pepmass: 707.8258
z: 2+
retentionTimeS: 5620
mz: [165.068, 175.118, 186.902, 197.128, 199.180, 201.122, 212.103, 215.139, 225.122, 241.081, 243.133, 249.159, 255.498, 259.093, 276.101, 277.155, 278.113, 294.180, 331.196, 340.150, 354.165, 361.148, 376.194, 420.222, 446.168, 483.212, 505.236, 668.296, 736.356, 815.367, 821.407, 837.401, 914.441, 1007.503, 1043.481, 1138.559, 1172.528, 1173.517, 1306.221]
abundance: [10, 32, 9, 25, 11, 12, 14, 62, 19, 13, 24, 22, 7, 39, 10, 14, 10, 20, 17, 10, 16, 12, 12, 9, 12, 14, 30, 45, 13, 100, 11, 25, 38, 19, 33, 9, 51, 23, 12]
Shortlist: {"EIEEVFYENSR": 0.99}
Theoretical neutral mass: 1413.6412 Da | Matched intensity: 61% | Termini: one end was not made by the enzyme
Explained peaks: 815.37 -> y6, 215.14 -> a2, 1172.53 -> y9, 668.30 -> y5, 259.09 -> EE internal, 914.44 -> y7, 1043.48 -> y8, 175.12 -> y1, 505.24 -> y4, 243.13 -> b2, 225.12 -> b2-18, 354.17 -> b3-18, 483.21 -> b4-18, 241.08 -> EE-18 internal, 376.19 -> y3

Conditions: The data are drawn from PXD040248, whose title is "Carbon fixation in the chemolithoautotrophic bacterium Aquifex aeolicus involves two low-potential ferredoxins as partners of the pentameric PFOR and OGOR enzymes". The sample was obtained from Aquifex aeolicus. Recorded for this sample: strain: VF5; material: cells; medium: SME mineral medium with thiosulfate under H2/CO2; time: late exponential phase; extract: total protein extract (5% SDS), S-Trap digestion. Digestion protease: trypsin. Note that the data were acquired on Q Exactive with HCD fragmentation.